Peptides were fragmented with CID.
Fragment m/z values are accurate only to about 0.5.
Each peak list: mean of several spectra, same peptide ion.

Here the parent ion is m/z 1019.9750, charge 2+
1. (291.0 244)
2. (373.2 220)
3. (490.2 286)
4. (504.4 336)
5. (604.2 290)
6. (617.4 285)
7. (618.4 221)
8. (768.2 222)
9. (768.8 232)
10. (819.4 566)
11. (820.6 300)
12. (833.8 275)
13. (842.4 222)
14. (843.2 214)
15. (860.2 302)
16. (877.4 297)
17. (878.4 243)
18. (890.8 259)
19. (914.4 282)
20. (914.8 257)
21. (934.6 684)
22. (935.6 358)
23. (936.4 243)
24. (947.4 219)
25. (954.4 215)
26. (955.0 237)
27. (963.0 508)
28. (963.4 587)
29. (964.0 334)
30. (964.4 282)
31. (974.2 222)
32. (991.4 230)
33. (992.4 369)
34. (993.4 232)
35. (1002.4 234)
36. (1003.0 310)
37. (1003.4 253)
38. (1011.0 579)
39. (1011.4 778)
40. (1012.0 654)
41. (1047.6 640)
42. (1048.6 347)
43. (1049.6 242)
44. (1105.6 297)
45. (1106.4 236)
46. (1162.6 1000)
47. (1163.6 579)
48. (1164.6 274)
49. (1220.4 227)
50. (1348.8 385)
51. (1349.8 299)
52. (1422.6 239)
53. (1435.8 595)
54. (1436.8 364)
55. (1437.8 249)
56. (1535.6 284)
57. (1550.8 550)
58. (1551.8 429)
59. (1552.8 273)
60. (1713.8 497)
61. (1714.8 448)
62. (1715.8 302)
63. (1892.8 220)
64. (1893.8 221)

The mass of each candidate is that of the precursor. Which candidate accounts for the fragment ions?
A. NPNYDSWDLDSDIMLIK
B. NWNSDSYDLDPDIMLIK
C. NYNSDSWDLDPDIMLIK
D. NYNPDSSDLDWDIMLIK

NPNYDSWDLDSDIMLIK, choice A. Series b and y, matched ions: 21 for A, 7 for B, 7 for C and 11 for D.

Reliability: almost certain, 99%
Labelled peaks: 373.2 y3; 504.4 y4; 617.4 y5; 819.4 y7; 934.6 y8; 1047.6 y9; 1162.6 y10; 1348.8 y11; 1435.8 y12; 1550.8 y13; 1713.8 y14; 914.4 y15 2+; 963.4 y16 2+; 604.2 b5; 877.4 b7; 992.4 b8; 1105.6 b9; 1220.4 b10; 1422.6 b12; 1535.6 b13; 1892.8 b16; 1011.4 prec-H2O 2+; 820.6 y7 isotope; 935.6 y8 isotope; 993.4 b8 isotope; 1048.6 y9 isotope; 1106.4 b9 isotope; 1163.6 y10 isotope; 1349.8 y11 isotope; 1436.8 y12 isotope; 1551.8 y13 isotope; 1714.8 y14 isotope; 1893.8 b16 isotope